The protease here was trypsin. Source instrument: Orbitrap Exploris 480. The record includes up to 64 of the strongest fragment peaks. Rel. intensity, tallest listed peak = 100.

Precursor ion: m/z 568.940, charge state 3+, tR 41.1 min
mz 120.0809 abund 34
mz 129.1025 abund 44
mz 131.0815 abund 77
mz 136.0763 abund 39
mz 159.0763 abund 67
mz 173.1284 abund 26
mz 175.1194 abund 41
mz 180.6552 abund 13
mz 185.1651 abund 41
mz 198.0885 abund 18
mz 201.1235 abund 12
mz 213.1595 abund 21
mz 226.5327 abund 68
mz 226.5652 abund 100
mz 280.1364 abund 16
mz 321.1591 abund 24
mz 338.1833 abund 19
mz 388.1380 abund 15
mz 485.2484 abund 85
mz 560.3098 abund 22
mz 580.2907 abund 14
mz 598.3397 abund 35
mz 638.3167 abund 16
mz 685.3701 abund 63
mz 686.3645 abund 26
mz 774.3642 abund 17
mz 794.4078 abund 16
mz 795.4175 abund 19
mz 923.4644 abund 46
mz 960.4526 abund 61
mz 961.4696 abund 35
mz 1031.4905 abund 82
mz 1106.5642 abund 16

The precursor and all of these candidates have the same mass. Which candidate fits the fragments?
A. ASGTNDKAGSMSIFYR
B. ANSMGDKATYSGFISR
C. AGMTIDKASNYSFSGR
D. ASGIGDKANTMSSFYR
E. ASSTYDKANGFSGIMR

It is A, ASGTNDKAGSMSIFYR. The b and y ion matches total 9 for A, 1 for B, 1 for C, 4 for D and 2 for E.

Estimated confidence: 0.99
Annotation:
mz,ion
485.2484,y(3)
1031.4905,y(9)
131.0815,a(2)
159.0763,b(2)
685.3701,y(5)
960.4526,y(8)
175.1194,y(1)
136.0763,immonium Y
598.3397,y(4)
120.0809,immonium F
173.1284,SI-CO internal
321.1591,y(2)-NH3
338.1833,y(2)
198.0885,b(3)-H2O
580.2907,y(10)++
201.1235,SI internal